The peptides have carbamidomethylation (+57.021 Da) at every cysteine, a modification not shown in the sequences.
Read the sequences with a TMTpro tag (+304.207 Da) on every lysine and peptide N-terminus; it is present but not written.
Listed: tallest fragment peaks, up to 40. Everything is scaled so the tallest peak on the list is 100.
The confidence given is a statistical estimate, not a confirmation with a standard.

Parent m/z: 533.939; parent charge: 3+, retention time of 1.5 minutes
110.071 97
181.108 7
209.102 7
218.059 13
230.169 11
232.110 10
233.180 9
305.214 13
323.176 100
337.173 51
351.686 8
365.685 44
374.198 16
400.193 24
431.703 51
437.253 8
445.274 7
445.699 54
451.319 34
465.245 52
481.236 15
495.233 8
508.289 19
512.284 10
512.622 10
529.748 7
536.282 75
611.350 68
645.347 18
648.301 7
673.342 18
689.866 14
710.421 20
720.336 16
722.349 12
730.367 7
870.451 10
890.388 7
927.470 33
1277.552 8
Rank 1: CAHGCVCK - firm, 99%
Modifications: only the fixed ones; Formula: C53[13C]14H112N16[15N]4O18S3; Monoisotopic mass: 1598.7977 Da; Explained intensity: 67%; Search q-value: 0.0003; Source protein: Metallothionein-1M (MT1M, Q8N339)
Peak identities: 110.07 -> Imm-H, 181.11 -> internal AH-CO, 209.10 -> internal AH, 218.06 -> internal GC, 305.21 -> whole tag, 337.17 -> b3++, 365.69 -> b4++, 437.25 -> a1, 445.70 -> b5++, 451.32 -> y1, 465.25 -> b1, 495.23 -> b6++, 508.29 -> a2, 536.28 -> b2, 611.35 -> y2, 645.35 -> a3, 673.34 -> b3, 710.42 -> y3, 730.37 -> b4, 870.45 -> y4, 890.39 -> b5, 927.47 -> y5

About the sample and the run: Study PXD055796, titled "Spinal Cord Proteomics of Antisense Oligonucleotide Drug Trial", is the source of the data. The sample originates from Homo sapiens. Sample details: run type: fraction series; material: spinal cord tissue; extract: high-pH reversed-phase peptide fraction; fraction: 87. Protein cleavage by trypsin. Instrument = Orbitrap Astral; fragmentation = HCD.